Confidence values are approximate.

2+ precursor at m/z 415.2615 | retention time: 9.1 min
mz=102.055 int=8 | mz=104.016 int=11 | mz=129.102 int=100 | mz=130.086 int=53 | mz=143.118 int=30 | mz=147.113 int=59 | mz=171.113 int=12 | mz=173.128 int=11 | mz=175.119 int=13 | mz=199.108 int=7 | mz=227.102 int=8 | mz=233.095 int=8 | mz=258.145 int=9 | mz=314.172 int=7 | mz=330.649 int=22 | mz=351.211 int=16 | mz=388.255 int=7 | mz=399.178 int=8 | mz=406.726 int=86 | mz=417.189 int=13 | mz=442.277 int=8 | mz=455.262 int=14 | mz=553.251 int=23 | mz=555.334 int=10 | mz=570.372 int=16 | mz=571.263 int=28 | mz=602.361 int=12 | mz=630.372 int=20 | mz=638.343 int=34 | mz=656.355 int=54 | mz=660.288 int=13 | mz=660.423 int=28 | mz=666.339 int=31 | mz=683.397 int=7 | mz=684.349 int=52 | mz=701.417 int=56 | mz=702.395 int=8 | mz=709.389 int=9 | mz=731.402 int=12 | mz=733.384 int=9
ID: KALEIQK
Confidence: 98%
Formula: C37H68N10O11; Calculated mass: 828.5069 Da; Precursor mass error: +1.9 ppm; Explained intensity: 37%; Bonds covered: 4 of 6; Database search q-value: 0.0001; Neutral mass: 828.508 Da
What each peak is: 147.113 y_1, 388.255 y_3, 630.372 y_5, 701.417 y_6, 351.211 y_6^2, 683.397 b_6, 129.102 y_1-18, 130.086 y_1-17, 258.145 y_2-17, 314.172 int. ALE, 102.055 imm E

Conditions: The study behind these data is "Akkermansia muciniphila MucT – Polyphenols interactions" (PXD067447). Sample organism: Akkermansia muciniphila ATCC BAA-835. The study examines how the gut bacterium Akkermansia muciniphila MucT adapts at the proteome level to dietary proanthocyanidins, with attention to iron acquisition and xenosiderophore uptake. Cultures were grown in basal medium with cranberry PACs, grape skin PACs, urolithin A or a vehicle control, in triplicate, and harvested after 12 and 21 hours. The sample: strain: MucT (ATCC BAA-835); material: cells; medium: basal medium; treatment: vehicle control; time: 12 h. The sample was digested using trypsin. Spectra were recorded on Orbitrap Exploris 480 using HCD fragmentation.